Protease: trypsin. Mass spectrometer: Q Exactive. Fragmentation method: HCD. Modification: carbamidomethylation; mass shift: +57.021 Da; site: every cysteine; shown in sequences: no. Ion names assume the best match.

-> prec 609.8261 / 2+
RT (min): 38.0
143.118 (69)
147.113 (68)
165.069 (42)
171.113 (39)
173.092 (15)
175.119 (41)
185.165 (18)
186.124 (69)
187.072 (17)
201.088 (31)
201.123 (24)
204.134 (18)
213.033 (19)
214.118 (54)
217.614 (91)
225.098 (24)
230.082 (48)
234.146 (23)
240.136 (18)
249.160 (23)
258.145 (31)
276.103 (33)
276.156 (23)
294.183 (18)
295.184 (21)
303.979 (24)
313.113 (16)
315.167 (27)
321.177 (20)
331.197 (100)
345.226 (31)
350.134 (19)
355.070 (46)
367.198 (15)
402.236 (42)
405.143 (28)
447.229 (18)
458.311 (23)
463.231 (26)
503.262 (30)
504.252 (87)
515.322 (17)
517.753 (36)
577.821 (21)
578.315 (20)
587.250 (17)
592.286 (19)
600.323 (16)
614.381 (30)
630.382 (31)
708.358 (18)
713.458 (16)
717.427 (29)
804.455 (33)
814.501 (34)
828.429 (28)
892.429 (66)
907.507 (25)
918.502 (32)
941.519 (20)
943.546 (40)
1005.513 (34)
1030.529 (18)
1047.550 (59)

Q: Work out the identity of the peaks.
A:
147.113: y(1)
234.146: y(2)
249.160: y(5)-H2O++
276.103: b(2)
331.197: y(3)
402.236: y(4)
405.143: b(3)
515.322: y(5)
577.821: precursor-CH4SO++
587.250: b(5)-H2O
614.381: y(6)
713.458: y(7)
814.501: y(8)
943.546: y(9)

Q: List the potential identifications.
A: M[+15.9949]QETVVLAPSK (confident)

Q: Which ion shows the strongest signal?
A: At m/z 331.197: y(3), corresponding to the last 3 residues (PSK), charge 1+.